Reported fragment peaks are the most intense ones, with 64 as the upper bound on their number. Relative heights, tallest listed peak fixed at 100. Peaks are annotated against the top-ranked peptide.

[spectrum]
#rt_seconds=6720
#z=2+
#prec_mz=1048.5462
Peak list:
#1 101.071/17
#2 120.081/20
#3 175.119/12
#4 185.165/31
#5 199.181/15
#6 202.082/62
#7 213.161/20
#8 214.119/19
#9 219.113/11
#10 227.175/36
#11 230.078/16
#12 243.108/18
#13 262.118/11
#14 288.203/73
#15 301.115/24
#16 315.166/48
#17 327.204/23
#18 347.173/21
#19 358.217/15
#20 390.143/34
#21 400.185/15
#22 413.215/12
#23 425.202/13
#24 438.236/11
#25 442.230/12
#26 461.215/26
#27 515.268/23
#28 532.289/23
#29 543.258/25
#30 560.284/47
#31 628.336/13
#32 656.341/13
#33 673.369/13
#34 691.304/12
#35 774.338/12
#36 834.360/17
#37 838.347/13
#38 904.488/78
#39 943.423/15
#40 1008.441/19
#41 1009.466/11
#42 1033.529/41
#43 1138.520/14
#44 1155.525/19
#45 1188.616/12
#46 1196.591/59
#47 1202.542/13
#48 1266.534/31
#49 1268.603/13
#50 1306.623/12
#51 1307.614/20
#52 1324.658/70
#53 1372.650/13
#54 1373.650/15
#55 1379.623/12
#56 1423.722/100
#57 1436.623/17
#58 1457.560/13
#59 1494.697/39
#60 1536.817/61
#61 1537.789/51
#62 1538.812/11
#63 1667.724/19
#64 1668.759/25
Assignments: y11 (1423.722), y7 (904.488), y2 (288.203), y10 (1324.658), y12 (1536.817), y9 (1196.591), b5 (560.284), y8 (1033.529), internal VI-CO (185.165), b4 (461.215), b5-NH3 (543.258), a5 (532.289), internal NVI (327.204), b3 (347.173), internal VI (213.161), F immonium (120.081), y10-NH3 (1307.614), internal NV (214.119), internal QN (243.108), Q immonium (101.071), b6 (673.369), b6-NH3 (656.341), internal AQNV (413.215), y1 (175.119), b2 (219.113)
Sequence: FAQNVIVQYEPYQIDIR
Probability correct: 99%
Formula: C97H146N24O28; Matched intensity: 53%; Cleavages seen: 11 of 16; Residues whose order the peaks leave open: F1-A2, P11-D15

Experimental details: enzyme=trypsin. The experiment used HCD for fragmentation.